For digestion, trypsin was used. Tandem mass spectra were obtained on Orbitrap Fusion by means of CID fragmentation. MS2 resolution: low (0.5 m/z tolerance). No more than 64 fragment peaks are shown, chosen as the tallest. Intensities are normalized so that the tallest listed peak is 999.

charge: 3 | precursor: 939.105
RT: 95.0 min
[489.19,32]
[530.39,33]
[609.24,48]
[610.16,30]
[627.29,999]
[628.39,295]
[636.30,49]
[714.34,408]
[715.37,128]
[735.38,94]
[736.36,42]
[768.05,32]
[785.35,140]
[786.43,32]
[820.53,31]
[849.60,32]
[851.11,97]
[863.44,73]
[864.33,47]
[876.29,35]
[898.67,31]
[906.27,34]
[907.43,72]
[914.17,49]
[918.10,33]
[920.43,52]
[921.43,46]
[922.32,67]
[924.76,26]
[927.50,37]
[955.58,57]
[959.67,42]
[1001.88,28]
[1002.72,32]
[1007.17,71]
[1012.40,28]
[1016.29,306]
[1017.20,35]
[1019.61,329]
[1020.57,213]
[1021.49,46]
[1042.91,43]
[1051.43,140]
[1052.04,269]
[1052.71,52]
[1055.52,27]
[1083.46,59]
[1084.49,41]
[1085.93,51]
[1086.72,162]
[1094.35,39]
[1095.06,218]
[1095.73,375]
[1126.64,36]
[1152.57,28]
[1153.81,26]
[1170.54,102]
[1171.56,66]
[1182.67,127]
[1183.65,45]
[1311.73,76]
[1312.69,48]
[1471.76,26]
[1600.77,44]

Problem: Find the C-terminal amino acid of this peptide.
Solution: R (arginine).

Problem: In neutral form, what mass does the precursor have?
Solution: By the relation M = (m/z − 1.00728) × 3, M is 2814.293 Da.

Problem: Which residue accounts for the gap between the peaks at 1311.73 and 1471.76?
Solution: Measured gap 160.03 versus residue mass 160.03: a match to cysteine (C) with carbamidomethylation.

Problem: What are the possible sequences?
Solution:
* [TMT6plex]-NYEVQGVYEC[Carbamidomethyl]QTC[Carbamidomethyl]GLASPPGSNR - confident, 99%

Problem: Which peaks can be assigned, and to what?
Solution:
- 530.39: y5+
- 627.29: y6+ +P
- 714.34: y7+ +S
- 785.35: y8+ +A
- 955.58: y10+ +GL
- 636.30: b3+ +[TMT6plex]-NYE
- 735.38: b4+ +V
- 863.44: b5+ +Q
- 920.43: b6+ +G
- 1019.61: b7+ +V
- 1182.67: b8+ +Y
- 1311.73: b9+ +E
- 1471.76: b10+ +C[Carbamidomethyl]
- 851.11: b12++ +QT
- 1016.29: b15++ +C[Carbamidomethyl]GL
- 1051.43: b16++ +A
- 1095.06: b17++ +S
- 489.19: b2-H2O+
- 628.39: y6+ iso1
- 715.37: y7+ iso1
- 736.36: b4+ iso1
- 786.43: y8+ iso1
- 864.33: b5+ iso1
- 1020.57: b7+ iso1
- 1183.65: b8+ iso1
- 1312.69: b9+ iso1

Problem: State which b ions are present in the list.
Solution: b3, b4, b5, b6, b7, b8, b9, b10, b12, b15, b16 and b17.

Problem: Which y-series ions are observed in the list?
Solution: y5, y6, y7, y8 and y10.

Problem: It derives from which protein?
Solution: HECT E3 ubiquitin ligase (PAPYR_1323, A0ABQ8UTH5), residues 3075 to 3097.

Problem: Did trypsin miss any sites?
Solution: Missed cleavages: none.